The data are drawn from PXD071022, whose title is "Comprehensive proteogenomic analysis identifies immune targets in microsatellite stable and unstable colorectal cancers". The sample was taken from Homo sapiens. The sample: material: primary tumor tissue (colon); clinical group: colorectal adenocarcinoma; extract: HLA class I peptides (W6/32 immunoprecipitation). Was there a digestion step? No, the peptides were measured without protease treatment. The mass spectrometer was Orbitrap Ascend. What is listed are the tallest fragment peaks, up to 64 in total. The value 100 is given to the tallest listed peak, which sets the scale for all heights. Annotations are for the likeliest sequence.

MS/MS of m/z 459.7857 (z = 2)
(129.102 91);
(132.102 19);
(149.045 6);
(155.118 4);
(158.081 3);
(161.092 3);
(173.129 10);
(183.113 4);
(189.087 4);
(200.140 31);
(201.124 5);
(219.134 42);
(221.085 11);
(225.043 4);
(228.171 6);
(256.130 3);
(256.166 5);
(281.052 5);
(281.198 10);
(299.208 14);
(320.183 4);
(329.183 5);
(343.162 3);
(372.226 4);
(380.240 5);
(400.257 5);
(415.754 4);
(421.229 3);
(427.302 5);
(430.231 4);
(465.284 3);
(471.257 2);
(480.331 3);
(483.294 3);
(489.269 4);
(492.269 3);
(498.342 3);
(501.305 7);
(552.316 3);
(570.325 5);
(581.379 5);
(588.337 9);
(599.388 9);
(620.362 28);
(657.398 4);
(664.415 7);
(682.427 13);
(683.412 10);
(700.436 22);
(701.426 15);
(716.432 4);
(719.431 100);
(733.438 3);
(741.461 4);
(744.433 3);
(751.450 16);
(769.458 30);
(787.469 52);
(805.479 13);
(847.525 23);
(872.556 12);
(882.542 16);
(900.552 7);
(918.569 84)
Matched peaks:
y1 132.102
y2 219.134
y3 320.183
y4 421.229
y5 492.269
y6 620.362
y7 719.431
y8 847.525
b2 200.140
b3 299.208
b4 427.302
b5 498.342
b6 599.388
b7 700.436
b8 787.469
y2-H2O 201.124
y7-H2O 701.426
y8-NH3++ 415.754
b2-NH3 183.113
b3-H2O 281.198
b5-H2O 480.331
b6-H2O 581.379
b7-H2O 682.427
b7-NH3 683.412
b8-H2O 769.458
p 918.569
int(TS-CO) 161.092
int(TS) 189.087
int(KV) 228.171
int(VKAT) 400.257
Assignment: AKVKATTSL
Chance of being right: 0.99
Modifications: none
Precursor mass error: +2.5 ppm
Bonds covered: 8 of 8
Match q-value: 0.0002
Protein match: Aryl hydrocarbon receptor repressor (AHRR, A9YTQ3)
Residues: 306-314
Organism: Homo sapiens